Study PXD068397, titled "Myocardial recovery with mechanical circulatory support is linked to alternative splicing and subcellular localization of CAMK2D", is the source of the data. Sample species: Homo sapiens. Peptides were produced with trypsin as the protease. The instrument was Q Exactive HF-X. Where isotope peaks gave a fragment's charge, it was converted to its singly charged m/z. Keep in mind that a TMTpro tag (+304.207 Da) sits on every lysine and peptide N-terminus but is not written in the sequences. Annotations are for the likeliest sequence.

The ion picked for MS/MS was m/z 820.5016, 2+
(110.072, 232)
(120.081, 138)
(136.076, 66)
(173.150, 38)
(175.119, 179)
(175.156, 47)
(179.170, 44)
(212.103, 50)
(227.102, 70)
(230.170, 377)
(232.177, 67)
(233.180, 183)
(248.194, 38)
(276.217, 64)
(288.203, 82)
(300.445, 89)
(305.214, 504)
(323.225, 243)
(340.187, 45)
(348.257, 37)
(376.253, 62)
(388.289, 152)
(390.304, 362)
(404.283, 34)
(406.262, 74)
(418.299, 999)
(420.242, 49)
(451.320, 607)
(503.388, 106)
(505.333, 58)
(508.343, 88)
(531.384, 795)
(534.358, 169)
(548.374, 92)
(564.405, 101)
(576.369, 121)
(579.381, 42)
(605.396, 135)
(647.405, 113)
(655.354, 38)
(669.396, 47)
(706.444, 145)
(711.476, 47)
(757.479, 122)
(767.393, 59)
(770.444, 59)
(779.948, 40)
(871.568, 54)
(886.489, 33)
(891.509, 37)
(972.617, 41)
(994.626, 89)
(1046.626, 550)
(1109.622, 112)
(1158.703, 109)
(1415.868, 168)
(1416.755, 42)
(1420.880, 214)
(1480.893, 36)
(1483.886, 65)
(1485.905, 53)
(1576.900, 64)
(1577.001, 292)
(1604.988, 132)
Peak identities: {"451.320": "y1", "669.396": "y3", "770.444": "y4", "1109.622": "y7", "418.299": "b1", "531.384": "b2", "757.479": "b4", "534.358": "y2-CH4SO", "605.396": "y3-CH4SO", "706.444": "y4-CH4SO", "1158.703": "y8-CH4SO", "390.304": "a1", "503.388": "a2", "340.187": "int IPE", "305.214": "intact tag"}
Best candidate: IIPEITAM[Oxidation]K [high, 99%]
Mods: oxidation on M8 | Chemical formula: C62[13C]14H132N12[15N]4O20S | Precursor mass error: +0.7 ppm | Backbone bonds with an ion: 6 of 8 | From protein: DNA topoisomerase 2-beta (TOP2B, Q02880) | Position in protein: 1242-1250 | Species: Homo sapiens